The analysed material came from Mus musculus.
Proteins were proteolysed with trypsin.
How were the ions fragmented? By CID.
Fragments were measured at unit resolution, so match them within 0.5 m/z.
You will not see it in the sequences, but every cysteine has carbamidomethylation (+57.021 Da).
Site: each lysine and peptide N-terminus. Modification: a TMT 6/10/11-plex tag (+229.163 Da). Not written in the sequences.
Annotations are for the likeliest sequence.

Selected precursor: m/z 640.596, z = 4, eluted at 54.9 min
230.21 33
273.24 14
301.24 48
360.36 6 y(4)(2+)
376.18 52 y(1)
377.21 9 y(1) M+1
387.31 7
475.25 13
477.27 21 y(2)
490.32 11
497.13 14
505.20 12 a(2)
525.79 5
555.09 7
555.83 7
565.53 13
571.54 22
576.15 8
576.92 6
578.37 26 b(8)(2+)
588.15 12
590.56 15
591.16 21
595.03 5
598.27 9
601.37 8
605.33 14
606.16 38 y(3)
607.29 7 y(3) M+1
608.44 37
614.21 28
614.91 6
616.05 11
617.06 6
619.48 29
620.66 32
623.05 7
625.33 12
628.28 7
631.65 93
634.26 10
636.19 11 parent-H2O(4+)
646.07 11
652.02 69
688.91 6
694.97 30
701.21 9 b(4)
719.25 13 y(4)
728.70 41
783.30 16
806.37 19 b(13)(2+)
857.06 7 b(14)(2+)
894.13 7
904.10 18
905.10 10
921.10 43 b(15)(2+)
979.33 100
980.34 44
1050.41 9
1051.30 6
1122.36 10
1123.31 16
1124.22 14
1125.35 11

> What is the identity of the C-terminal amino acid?
Lysine, symbol K.

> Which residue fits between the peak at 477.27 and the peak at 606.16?
The residue matching the gap of 128.89 is glutamate (E), residue mass 129.04.

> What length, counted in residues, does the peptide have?
Number of residues: 19.

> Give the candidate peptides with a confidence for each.
RFPASGFYPSGSQTQIETK, probability 0.99

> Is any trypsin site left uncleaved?
Uncut after R1; total 1.

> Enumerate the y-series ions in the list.
y1, y2, y3 and y4.

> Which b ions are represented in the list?
b4, b8, b13, b14 and b15.